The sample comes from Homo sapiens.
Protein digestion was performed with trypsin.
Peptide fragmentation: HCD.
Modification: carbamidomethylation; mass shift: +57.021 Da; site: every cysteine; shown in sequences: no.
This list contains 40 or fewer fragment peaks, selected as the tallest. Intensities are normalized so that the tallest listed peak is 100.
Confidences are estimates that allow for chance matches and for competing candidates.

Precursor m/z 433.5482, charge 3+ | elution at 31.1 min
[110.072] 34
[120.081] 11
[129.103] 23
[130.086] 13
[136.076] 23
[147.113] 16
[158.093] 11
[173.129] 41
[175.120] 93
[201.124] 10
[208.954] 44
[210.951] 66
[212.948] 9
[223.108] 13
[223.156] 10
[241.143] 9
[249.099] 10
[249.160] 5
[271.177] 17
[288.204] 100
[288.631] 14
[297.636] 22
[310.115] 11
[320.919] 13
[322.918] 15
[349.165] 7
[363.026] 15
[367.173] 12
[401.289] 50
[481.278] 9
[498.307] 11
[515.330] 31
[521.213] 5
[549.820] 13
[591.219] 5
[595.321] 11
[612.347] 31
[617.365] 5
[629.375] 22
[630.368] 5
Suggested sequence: TQHN[Deamidated]GMNNIIR (almost certain)
Matched intensity: 50%
From protein: E3 ubiquitin-protein ligase HUWE1 (HUWE1, Q7Z6Z7)
Protein positions: 2204-2214
Protein's organism: Homo sapiens
Neutral mass: 1297.623 Da
Fragment matches: 110.072 [immonium H]; 158.093 [y1-NH3]; 175.120 [y1]; 271.177 [y2-NH3]; 288.204 [y2]; 310.115 [internal-HN[Deamidated]G]; 349.165 [b3-H2O]; 367.173 [b3]; 401.289 [y3]; 498.307 [y4-NH3]; 515.330 [y4]; 521.213 [b5-H2O]; 612.347 [y5-NH3]; 629.375 [y5]